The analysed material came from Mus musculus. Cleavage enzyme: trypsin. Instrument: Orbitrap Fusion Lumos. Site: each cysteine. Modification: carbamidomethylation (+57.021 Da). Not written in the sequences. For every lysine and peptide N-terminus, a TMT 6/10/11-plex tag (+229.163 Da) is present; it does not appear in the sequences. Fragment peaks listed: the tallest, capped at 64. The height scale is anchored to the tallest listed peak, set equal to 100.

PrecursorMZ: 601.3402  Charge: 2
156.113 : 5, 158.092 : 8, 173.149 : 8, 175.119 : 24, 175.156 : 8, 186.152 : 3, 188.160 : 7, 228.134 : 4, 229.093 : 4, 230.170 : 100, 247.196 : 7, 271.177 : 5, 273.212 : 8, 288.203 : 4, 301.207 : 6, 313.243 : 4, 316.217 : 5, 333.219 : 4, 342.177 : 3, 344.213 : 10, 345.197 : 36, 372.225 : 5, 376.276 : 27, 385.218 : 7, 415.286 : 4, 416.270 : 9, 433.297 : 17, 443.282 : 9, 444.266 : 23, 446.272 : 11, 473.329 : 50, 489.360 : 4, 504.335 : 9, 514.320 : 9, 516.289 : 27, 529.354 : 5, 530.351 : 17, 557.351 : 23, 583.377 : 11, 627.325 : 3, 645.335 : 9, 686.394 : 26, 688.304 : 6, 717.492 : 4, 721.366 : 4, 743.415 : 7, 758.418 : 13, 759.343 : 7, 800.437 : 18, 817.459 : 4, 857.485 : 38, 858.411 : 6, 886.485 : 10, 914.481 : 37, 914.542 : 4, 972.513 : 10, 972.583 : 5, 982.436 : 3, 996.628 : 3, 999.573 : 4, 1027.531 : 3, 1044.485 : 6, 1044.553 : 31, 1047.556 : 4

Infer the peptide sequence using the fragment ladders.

With a charge of 2+, the precursor at m/z 601.3402 amounts to 1200.666 Da as a neutral molecule.

From the C-terminus, the y series, with water plus one proton (19.018) as its origin:
y1 175.119: +156.101 = R
y2 288.203: +113.084 = L/I
y? 516.289: +228.086 = a gap, perhaps M + P, or N + N
y? 645.335: +129.046 = E
y? 758.418: +113.083 = L/I
y? 857.485: +99.067 = V
MH+ - last y ion: 344.19 = D with the terminal +229.16

We read the b series from the N-terminus, starting from a proton (1.007):
b1 345.197: +344.190 = D with the terminal +229.16
b2 444.266: +99.069 = V
b3 557.351: +113.085 = L/I
b4 686.394: +129.043 = E
b5 743.415: +57.021 = G
b6 800.437: +57.022 = G
b7 914.481: +114.044 = N
Gap between the last b ion and the whole peptide (MH+, less water): 269.18 = a gap, perhaps L/I + R

The peptide DVLEGGNLR is the match, with a theoretical mass of 1200.667 Da. Caveat: nothing in these steps tells L from I.

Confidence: 99%
What each peak is:
230.17,tag ion
857.49,y_8
914.48,b_7
345.20,b_1
516.29,y_5
686.39,b_4
175.12,y_1
557.35,b_3
444.27,b_2
800.44,b_6
758.42,y_7
886.49,a_7
645.34,y_6
416.27,a_2
158.09,y_1-NH3
385.22,y_3-NH3
743.42,b_5
529.35,a_3
271.18,y_2-NH3
288.20,y_2
228.13,internal NL
229.09,internal GGN
627.33,y_6-H2O
342.18,internal GGNL